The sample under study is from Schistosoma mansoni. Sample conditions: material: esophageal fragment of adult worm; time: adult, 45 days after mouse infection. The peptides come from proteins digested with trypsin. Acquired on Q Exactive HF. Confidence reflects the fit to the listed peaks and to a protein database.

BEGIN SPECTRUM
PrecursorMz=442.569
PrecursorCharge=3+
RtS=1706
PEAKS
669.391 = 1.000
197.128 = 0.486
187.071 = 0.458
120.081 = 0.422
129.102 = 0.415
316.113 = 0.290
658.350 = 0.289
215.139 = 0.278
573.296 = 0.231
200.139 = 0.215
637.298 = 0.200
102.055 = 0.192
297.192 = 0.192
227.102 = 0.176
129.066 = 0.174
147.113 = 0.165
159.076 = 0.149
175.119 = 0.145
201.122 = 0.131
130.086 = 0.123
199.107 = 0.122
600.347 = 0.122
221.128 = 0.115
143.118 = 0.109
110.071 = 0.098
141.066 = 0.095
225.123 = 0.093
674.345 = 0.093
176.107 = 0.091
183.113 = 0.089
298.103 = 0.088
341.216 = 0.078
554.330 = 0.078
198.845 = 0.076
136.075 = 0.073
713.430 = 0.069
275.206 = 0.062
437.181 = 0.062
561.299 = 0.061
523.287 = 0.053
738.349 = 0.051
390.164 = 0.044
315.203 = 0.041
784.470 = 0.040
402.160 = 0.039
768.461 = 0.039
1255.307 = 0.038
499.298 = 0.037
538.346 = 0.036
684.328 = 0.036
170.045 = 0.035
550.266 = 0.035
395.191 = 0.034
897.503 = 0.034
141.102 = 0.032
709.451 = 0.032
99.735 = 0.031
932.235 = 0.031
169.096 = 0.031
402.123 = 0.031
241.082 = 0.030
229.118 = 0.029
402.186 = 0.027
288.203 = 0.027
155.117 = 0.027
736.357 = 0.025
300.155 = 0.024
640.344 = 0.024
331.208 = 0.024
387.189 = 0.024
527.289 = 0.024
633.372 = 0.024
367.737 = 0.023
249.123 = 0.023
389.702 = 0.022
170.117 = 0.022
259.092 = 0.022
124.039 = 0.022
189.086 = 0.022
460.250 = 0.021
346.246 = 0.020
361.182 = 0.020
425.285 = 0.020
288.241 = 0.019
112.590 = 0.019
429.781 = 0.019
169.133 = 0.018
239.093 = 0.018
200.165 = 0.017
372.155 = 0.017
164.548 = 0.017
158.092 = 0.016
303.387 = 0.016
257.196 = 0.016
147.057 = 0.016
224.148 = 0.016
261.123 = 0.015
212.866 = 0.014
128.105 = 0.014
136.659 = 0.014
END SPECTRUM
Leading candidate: EIGEEVPEPAKK (0.99)
Matched intensity: 36%
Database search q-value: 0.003
Residues whose order the peaks leave open: E1-G3, P7-P9
Labelled peaks: 669.391 y6, 129.102 y1-H2O, 316.113 internal GEE, 215.139 a2, 102.055 a1, 297.192 internal PAK, 147.113 y1, 130.086 y1-NH3, 225.123 b2-H2O, 298.103 internal GEE-H2O, 554.330 y5-H2O, 275.206 y2, 523.287 internal PEPAK, 768.461 y7, 395.191 internal PEPA, 897.503 y8, 736.357 b7-H2O, 300.155 b3, 346.246 y3, 425.285 y4-H2O, 257.196 y2-H2O